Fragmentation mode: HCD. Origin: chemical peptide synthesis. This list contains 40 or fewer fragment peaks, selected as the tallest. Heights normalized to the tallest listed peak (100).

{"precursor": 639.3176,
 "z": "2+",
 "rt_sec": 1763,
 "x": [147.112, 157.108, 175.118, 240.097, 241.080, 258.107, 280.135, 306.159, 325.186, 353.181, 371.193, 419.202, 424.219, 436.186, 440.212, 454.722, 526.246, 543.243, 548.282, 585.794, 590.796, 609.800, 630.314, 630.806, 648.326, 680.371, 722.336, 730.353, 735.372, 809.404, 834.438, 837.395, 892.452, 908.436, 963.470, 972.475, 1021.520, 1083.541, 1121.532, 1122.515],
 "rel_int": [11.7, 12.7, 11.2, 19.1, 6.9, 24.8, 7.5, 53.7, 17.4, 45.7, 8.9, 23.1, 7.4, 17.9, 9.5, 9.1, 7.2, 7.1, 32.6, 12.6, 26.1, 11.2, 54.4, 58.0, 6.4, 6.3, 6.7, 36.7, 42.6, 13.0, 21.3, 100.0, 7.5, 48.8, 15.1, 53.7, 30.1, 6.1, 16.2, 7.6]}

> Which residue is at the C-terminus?
K = lysine.

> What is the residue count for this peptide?
The peptide has 11 residues.

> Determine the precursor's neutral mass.
Result 1276.621 Da; calc: (m/z − 1.00728) × 2.

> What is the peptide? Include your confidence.
QQIAPDVDTYK
Est. probability: 0.90

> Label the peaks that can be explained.
147.112 y1+, 240.097 b2-NH3+, 353.181 b3-NH3+, 419.202 y7++, 424.219 b4-NH3+, 454.722 y8++, 526.246 y4+, 630.314 p-H2O++, 630.806 p-NH3++, 722.336 y6-H2O+, 735.372 b7-NH3+, 837.395 y7+, 908.436 y8+, 1021.520 y9+
Probable second peptide in the scan: RPYPTDLEMR (2+), giving 175.118 y1+, 306.159 y2+, 548.282 y4+, 730.353 b6+, 972.475 b8+, 1121.532 y9+